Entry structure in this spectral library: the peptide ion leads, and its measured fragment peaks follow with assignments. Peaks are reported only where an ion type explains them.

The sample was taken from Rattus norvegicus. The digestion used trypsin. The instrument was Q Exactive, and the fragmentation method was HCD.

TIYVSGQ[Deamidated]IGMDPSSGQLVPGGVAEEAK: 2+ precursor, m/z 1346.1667
187.145   4 [a2]; 215.139   4 [b2]; 235.145   2 [int YV-CO]
263.139   3 [int YV]; 274.101   3 [int SGQ[Deamidated]]; 311.168   2 [int VPGG]
378.202   9 [b3]; 547.272   6 [y5]; 646.346   2 [y6]
732.355   5 [b7-H2O]; 750.364   6 [b7]; 760.374   3 [y8]
839.424   5 [y9-H2O]; 857.435   100 [y9]; 863.450   3 [b8]
956.501   9 [y10]; 1069.583   5 [y11]; 1166.544   3 [b11]
1254.673   3 [y13]; 1525.780   23 [y16]; 1640.804   5 [y17]
1828.869   11 [y19]; 2128.018   3 [y22]
Probability: 98%

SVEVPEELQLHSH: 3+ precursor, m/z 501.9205
156.076   18 [y1]; 159.113   100 [a2]; 187.108   40 [b2]
225.099   10 [y2-H2O]; 243.109   13 [y2]; 316.150   19 [b3]
356.145   13 [int PEE]; 380.167   10 [y3]; 493.256   7 [y4]
545.268   12 [y9^2]; 621.313   10 [y5]; 863.442   13 [y7]
992.476   11 [y8]; 1089.532   7 [y9]
Probability: 99%

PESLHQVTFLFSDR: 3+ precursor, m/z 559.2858
158.093   16 [y1-NH3]; 173.129   15 [int SL-CO]; 175.120   72 [y1]
183.113   23 [int SL-H2O]; 199.108   39 [a2]; 200.139   11 [int QV-CO]
201.124   26 [int SL]; 223.156   10 [int LH-CO]; 227.103   29 [b2]
228.135   14 [int QV]; 233.165   25 [int FL-CO]; 251.150   12 [int LH]
261.159   15 [int FL]; 266.124   16 [int HQ]; 314.136   11 [b3]
338.183   14 [int SLH]; 346.670   43 [b6^2]; 377.178   25 [y3]
437.724   13 [b8-H2O^2]; 524.245   86 [y4]; 536.284   15 [a5]
564.273   47 [b5]; 637.329   56 [y5]; 692.332   21 [b6]
784.396   70 [y6]; 885.441   100 [y7]; 892.458   10 [b8]
984.508   33 [y8]; 1112.574   24 [y9]
Probability: 99%